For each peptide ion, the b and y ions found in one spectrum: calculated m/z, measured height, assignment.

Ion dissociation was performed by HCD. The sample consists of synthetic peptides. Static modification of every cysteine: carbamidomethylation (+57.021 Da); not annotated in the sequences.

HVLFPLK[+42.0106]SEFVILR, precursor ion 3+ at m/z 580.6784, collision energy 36
175.119 , 19 <y1>
237.135 , 31 <b2>
288.203 , 10 <y2>
297.674 , 3 <b5++>
350.219 , 31 <b3>
401.287 , 21 <y3>
439.268 , 2 <b7++>
497.287 , 88 <b4>
500.355 , 26 <y4>
594.340 , 5 <b5>
622.374 , 2 <y10++>
647.424 , 59 <y5>
707.424 , 20 <b6>
776.466 , 26 <y6>
863.499 , 100 <y7>
877.529 , 4 <b7>
1033.604 , 26 <y8>
1093.604 , 3 <b9>
1146.688 , 3 <y9>
1240.672 , 2 <b10>

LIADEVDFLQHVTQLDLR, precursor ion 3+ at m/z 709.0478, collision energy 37
175.119 , 17 <y1>
227.175 , 44 <b2>
288.203 , 100 <y2>
298.213 , 1 <b3>
403.230 , 11 <y3>
413.239 , 2 <b4>
491.277 , 12 <y8++>
516.314 , 8 <y4>
555.307 , 2 <y9++>
611.849 , 3 <y10++>
644.373 , 11 <y5>
685.383 , 13 <y11++>
742.896 , 9 <y12++>
745.420 , 58 <y6>
792.431 , 5 <y13++>
844.489 , 50 <y7>
856.952 , 2 <y14++>
914.465 , 7 <y15++>
949.984 , 14 <y16++>
981.548 , 77 <y8>
1109.606 , 39 <y9>
1222.690 , 24 <y10>
1369.759 , 9 <y11>
1484.786 , 13 <y12>

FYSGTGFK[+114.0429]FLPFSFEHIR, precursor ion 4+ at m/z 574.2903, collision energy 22
175.119 , 1 <y1>
288.203 , 1 <y2>
311.139 , 19 <b2>
344.847 , 3 <y8+++>
394.706 , 2 <y6++>
398.171 , 2 <b3>
425.262 , 3 <y3>
468.240 , 2 <y7++>
501.738 , 2 <b8++>
512.277 , 8 <y11+++>
516.767 , 62 <y8++>
554.305 , 3 <y4>
561.300 , 4 <y12+++>
573.309 , 12 <y9++>
580.307 , 4 <y13+++>
613.262 , 2 <b6>
613.990 , 4 <y14+++>
631.814 , 4 <b10++>
632.997 , 8 <y15+++>
646.843 , 17 <y10++>
662.007 , 100 <y16+++>
701.373 , 3 <y5>
716.362 , 22 <y17+++>
760.330 , 3 <b7>
767.912 , 4 <y11++>
788.405 , 7 <y6>
869.957 , 3 <y13++>
935.473 , 3 <y7>
948.991 , 1 <y15++>
1002.468 , 2 <b8>
1032.526 , 7 <y8>
1149.536 , 2 <b9>
1262.620 , 1 <b10>

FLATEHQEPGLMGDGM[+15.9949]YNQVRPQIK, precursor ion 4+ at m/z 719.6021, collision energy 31
147.113 , 26 <y1>
260.197 , 16 <y2>
261.160 , 72 <b2>
321.208 , 2 <y5++>
332.197 , 9 <b3>
433.245 , 2 <b4>
434.772 , 3 <y7++>
478.727 , 6 <b8++>
485.308 , 47 <y4>
491.793 , 9 <y8++>
527.254 , 2 <b9++>
551.601 , 7 <y14+++>
555.764 , 16 <b10++>
573.325 , 20 <y9++>
589.296 , 3 <y15+++>
612.306 , 9 <b11++>
640.654 , 23 <y17+++>
641.409 , 43 <y5>
646.843 , 5 <y10++>
675.353 , 49 <y11++>
699.346 , 11 <b6>
732.867 , 21 <y12++>
740.478 , 28 <y6>
761.378 , 100 <y13++>
772.040 , 10 <y20+++>
792.362 , 3 <b15++>
826.898 , 59 <y14++>
827.405 , 69 <b7>
848.737 , 6 <y22+++>
868.536 , 18 <y7>
872.416 , 41 <y23+++>
872.737 , 53 <b23+++>
883.440 , 11 <y15++>
910.111 , 6 <y24+++>
910.432 , 5 <b24+++>
911.951 , 14 <y16++>
947.411 , 2 <b17++>
956.447 , 51 <b8>
960.477 , 41 <y17++>
982.579 , 29 <y8>
1024.998 , 7 <y18++>
1068.462 , 3 <b19++>
1089.028 , 5 <y19++>
1110.521 , 42 <b10>
1145.643 , 20 <y9>
1157.557 , 3 <y20++>
1223.605 , 21 <b11>
1349.699 , 5 <y11>
1521.748 , 5 <y13>